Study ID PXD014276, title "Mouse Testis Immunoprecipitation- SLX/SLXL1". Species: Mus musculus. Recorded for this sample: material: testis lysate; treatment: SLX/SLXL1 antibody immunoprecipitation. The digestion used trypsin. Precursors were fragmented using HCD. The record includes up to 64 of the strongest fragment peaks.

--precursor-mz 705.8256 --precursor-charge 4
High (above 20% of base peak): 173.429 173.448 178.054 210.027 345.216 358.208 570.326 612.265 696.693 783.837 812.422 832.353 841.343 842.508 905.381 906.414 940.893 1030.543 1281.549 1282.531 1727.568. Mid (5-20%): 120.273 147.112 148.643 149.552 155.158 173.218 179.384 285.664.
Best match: TDSGMHALMAHEPSESAGAQQNPQPTK
Estimated confidence: 90%
Alternatives: none
Modifications: none
Formula: C115H182N36O43S2
Monoisotopic mass: 2819.2603 Da
Backbone bonds with an ion: 8 of 26
From protein: Protein phosphatase Slingshot homolog 2 (Ssh2, Q5SW75)
Protein's organism: Mus musculus
Observed mass: 2819.273 Da
Order not shown by the fragments: T1-E12, P13-S16, A17-G18, Q21-N22, P23-Q24, P25-T26
Marked peaks: b(18)++ at 905.381; y(3) at 345.216; y(5) at 570.326; b(16)-H2O++ at 832.353; y(7) at 812.422; b(12) at 1281.549; b(19)++ at 940.893; b(16)++ at 841.343; y(5)++ at 285.664; y(1) at 147.112